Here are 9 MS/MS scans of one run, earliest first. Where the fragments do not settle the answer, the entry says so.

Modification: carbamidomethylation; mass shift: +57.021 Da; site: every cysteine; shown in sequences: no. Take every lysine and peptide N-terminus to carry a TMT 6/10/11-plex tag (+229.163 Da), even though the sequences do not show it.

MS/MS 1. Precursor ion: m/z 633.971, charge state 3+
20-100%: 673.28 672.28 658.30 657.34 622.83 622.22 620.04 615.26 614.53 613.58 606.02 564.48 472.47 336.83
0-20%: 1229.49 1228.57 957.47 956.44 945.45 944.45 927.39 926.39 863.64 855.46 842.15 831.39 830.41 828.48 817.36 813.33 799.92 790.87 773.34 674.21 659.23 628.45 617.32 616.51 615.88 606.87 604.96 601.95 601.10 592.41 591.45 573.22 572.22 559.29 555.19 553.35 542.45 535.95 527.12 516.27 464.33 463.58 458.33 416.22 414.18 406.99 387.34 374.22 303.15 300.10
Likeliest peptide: GEP[+15.9949]GAP[+15.9949]GENGTP[+15.9949]GQAGAR
Confidence: more likely than not, 70%
Competing matches: nothing close
Ion assignments:
* 657.34 = b5
* 622.22 = y13 2+
* 672.28 = y7
* 614.53 = b11 2+
* 658.30 = b5 M+1
* 673.28 = y7 M+1
* 336.83 = y7 2+
* 564.48 = b10 2+
* 472.47 = y10 2+
* 606.02 = b11-H2O 2+
* 416.22 = b2
* 956.44 = b8
* 1228.57 = b11
* 830.41 = y9
* 559.29 = y6
* 374.22 = y4
* 957.47 = b8 M+1
* 773.34 = y8
* 303.15 = y3
* 535.95 = b9 2+
* 944.45 = y10

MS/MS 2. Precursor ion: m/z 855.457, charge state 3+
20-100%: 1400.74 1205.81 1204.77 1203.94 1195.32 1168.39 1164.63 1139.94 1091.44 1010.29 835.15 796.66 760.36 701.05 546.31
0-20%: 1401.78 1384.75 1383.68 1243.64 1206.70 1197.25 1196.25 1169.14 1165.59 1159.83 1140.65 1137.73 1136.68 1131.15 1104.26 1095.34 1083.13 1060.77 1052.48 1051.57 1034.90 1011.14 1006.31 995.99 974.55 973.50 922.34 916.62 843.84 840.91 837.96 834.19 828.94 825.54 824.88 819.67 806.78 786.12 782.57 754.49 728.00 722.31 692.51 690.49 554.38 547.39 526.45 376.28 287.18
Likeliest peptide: GPP[+15.9949]GPAGTNGIP[+15.9949]GTRGPSGEP[+15.9949]GK
Confidence: more likely than not, 65%
Competing matches: GP[+15.9949]PGPAGTNGIP[+15.9949]GTRGPSGEP[+15.9949]GK (less likely, 5%)
Ion assignments, assuming the first:
* 760.36 = y22 3+
* 1139.94 = y22 2+
* 1010.29 = b20 2+
* 701.05 = y12 2+
* 1091.44 = y21 2+
* 546.31 = y3
* 1164.63 = b11
* 1400.74 = y12
* 796.66 = b15 2+
* 922.34 = y17 2+
* 973.50 = y8
* 1006.31 = y19 2+
* 1034.90 = y20 2+
* 1401.78 = y12 M+1
* 1165.59 = b11 M+1
* 1051.57 = b10
* 554.38 = b4
* 786.12 = y14 2+
* 722.31 = b6
* 287.18 = b1
* 974.55 = y8 M+1
* 1383.68 = y12-NH3
* 728.00 = y21 3+
* 547.39 = y3 M+1
* 1052.48 = b10 M+1
* 1384.75 = y12-NH3 M+1
* 376.28 = y1
* 824.88 = b16 2+
* 1095.34 = b22 2+
* 916.62 = y7
* 819.67 = y6

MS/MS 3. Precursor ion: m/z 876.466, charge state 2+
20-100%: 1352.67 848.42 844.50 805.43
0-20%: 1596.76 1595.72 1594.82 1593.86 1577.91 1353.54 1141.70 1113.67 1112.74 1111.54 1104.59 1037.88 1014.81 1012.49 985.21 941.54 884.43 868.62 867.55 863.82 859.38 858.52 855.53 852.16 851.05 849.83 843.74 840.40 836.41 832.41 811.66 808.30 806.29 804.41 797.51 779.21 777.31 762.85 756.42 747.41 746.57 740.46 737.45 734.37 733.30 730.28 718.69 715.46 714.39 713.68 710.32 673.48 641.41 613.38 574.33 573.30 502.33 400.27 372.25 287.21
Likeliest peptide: GIP[+15.9949]GAVGAPGPAGASGDR
Confidence: about even, 40%
Competing matches: nothing close
Ion assignments:
* 1352.67 = y16
* 400.27 = b2
* 1012.49 = y12
* 884.43 = y10
* 1353.54 = y16 M+1
* 740.46 = b6
* 372.25 = a2
* 797.51 = b7
* 641.41 = b5
* 1111.54 = y13
* 868.62 = b8
* 287.21 = b1
* 1577.91 = b17
* 613.38 = a5
* 1112.74 = y13 M+1
* 730.28 = y8

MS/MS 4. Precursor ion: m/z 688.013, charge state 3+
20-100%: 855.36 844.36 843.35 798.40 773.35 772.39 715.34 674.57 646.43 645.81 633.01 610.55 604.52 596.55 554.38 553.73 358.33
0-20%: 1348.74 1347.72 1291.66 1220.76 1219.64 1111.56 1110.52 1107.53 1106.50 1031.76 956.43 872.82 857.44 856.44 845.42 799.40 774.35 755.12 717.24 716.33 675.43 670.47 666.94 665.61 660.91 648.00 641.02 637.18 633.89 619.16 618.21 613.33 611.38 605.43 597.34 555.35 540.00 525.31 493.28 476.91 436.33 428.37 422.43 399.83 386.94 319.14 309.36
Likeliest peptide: GPP[+15.9949]GPM[+15.9949]GPPGLAGPP[+15.9949]GESGR
Confidence: about even, 40%
Competing matches: GPP[+15.9949]GP[+15.9949]MGPPGLAGPP[+15.9949]GESGR (less likely, 30%)
Ion assignments, assuming the first:
* 610.55 = b11 2+
* 772.39 = y8
* 645.81 = b12 2+
* 715.34 = y7
* 843.35 = y9
* 358.33 = y7 2+
* 674.57 = b13 2+
* 604.52 = y13 2+
* 773.35 = y8 M+1
* 855.36 = b7
* 844.36 = y9 M+1
* 553.73 = b10 2+
* 633.01 = y14 2+
* 798.40 = b6
* 716.33 = y7 M+1
* 856.44 = b7 M+1
* 1347.72 = b13
* 799.40 = b6 M+1
* 476.91 = b8 2+
* 399.83 = b6 2+
* 618.21 = y6
* 755.12 = y16 2+
* 319.14 = y3
* 956.43 = y10
* 1110.52 = y12
* 1219.64 = b11
* 1111.56 = y12 M+1
* 1220.76 = b11 M+1
* 619.16 = y6 M+1
* 1106.50 = b10

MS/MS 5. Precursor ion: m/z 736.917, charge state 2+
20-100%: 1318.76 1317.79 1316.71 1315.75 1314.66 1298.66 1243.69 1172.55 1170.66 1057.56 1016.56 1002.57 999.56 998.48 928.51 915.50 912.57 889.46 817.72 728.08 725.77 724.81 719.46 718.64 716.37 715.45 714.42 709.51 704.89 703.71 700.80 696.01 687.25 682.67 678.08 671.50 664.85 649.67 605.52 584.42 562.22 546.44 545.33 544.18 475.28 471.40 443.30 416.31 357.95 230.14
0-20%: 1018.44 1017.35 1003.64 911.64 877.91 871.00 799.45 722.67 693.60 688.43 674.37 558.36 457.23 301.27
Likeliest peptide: AGILSQEELQR
Confidence: almost certain, 99%
Competing matches: nothing close
Formula: C60[13C]4H110N17[15N]O21
Ion assignments:
* 728.08 = prec-H2O 2+
* 1057.56 = b8
* 1002.57 = y8
* 471.40 = b3
* 1172.55 = y10
* 928.51 = b7
* 545.33 = y4
* 889.46 = y7
* 416.31 = y3
* 584.42 = b4
* 1170.66 = b9
* 671.50 = b5
* 1298.66 = b10
* 443.30 = a3
* 1003.64 = y8 M+1
* 674.37 = y5
* 799.45 = b6
* 558.36 = y9 2+
* 301.27 = b1

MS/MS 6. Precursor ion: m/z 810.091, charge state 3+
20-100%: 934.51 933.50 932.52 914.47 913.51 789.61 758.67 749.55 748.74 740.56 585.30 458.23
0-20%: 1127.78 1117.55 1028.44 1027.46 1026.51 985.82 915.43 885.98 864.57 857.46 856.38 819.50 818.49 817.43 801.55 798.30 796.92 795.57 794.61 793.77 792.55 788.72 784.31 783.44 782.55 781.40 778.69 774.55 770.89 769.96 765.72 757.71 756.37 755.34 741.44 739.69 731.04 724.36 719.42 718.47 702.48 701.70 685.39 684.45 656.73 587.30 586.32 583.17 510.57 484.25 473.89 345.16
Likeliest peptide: DIPYVDPSGNNLGTAVTTAHR selected as M+1
Confidence: more likely than not, 80%
Competing matches: DIPYVDPSGN[+0.9840]NLGTAVTTAHR (less likely, 10%); DIPYVDPSGNN[+0.9840]LGTAVTTAHR (less likely, 10%)
Ion assignments, assuming the first:
* 748.74 = y15 2+ or b12-H2O 2+
* 932.52 = b6
* 913.51 = y9
* 585.30 = y5
* 458.23 = b2
* 817.43 = b5
* 684.45 = y6
* 755.34 = y7
* 586.32 = y5 M+1
* 856.38 = y8
* 718.47 = b4
* 985.82 = y19 2+
* 796.92 = y16-H2O 2+
* 345.16 = b1
* 484.25 = y4
* 1026.51 = y10

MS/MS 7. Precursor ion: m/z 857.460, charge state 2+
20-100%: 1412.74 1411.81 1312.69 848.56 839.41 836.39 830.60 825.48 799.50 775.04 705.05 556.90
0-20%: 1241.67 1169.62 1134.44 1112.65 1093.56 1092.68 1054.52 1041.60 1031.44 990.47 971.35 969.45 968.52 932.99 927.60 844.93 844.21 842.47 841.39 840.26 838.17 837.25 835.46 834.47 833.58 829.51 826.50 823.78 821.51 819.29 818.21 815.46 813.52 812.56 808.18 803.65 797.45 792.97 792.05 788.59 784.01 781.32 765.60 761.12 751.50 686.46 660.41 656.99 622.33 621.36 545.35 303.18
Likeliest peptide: QLNTIQNAEAVHF
Confidence: almost certain, 99%
Competing matches: nothing close
Formula: C73[13C]4H121N20[15N]O23
Ion assignments:
* 1411.81 = b11
* 775.04 = b12 2+
* 1312.69 = b10
* 799.50 = b5
* 848.56 = prec-H2O 2+
* 1412.74 = b11 M+1
* 303.18 = y2
* 1241.67 = b9
* 927.60 = b6
* 1041.60 = b7
* 1112.65 = b8
* 686.46 = b4

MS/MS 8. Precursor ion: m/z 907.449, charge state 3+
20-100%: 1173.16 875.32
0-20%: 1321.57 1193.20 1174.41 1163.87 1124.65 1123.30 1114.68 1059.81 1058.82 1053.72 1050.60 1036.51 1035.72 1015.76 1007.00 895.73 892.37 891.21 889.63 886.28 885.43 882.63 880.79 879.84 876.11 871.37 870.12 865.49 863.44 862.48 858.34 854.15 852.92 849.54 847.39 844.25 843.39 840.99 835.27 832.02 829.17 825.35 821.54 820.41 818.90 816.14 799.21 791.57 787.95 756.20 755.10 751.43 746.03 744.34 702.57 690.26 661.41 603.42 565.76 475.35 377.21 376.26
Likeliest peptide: DLN[+0.9840]SQADSLM[+15.9949]TSSAFDTSQVK
Confidence: about even, 60%
Competing matches: DLNSQ[+0.9840]ADSLM[+15.9949]TSSAFDTSQVK (less likely, 25%)
Ion assignments, assuming the first:
* 1173.16 = b20 2+
* 376.26 = y1
* 1015.76 = b17 2+
* 825.35 = b14-H2O 2+
* 1050.60 = b18-H2O 2+
* 475.35 = y2
* 1053.72 = y7
* 791.57 = y5
* 661.41 = b10 2+
* 377.21 = y1 M+1
* 1124.65 = y8
* 603.42 = y3
* 1321.57 = b10

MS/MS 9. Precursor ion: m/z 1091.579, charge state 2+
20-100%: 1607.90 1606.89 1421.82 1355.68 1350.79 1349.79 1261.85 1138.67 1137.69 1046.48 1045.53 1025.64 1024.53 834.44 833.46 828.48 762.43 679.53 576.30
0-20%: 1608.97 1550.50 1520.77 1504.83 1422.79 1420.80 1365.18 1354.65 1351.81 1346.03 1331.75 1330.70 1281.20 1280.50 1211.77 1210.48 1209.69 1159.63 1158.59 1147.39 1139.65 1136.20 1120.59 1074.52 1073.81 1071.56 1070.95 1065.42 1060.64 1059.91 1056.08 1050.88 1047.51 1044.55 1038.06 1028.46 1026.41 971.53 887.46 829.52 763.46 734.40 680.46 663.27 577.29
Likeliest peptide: GSSDSVAPDLPVPTLSAPSR
Confidence: highly likely, 90%
Competing matches: nothing close
Formula: C91[13C]4H157N24[15N]O33
Ion assignments:
* 1137.69 = y11
* 1045.53 = b9
* 1046.48 = b9 M+1
* 833.46 = b7
* 576.30 = b4
* 1349.79 = y13
* 834.44 = b7 M+1
* 762.43 = b6
* 828.48 = y8
* 1024.53 = y10
* 1606.89 = y16
* 663.27 = b5
* 1420.80 = y14
* 829.52 = y8 M+1
* 1354.65 = b12
* 734.40 = a6
* 1158.59 = b10
* 1159.63 = b10 M+1
* 577.29 = b4 M+1
* 763.46 = b6 M+1
* 1120.59 = y11-NH3

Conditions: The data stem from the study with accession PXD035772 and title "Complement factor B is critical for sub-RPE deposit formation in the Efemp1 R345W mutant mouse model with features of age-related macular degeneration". Organism: Mus musculus. Whole eyes minus lens; reduction, alkylation, ethanol-chloroform precipitation, trypsin digestion, TMT11 labelling, pooled, high-pH reversed-phase fractionation into 12 fractions, SPS-MS3 on Orbitrap Fusion Lumos. Protease: trypsin. Fragment spectra were generated by CID and measured on Orbitrap Fusion Lumos. Low-resolution MS/MS; allow 0.5 m/z on fragment masses.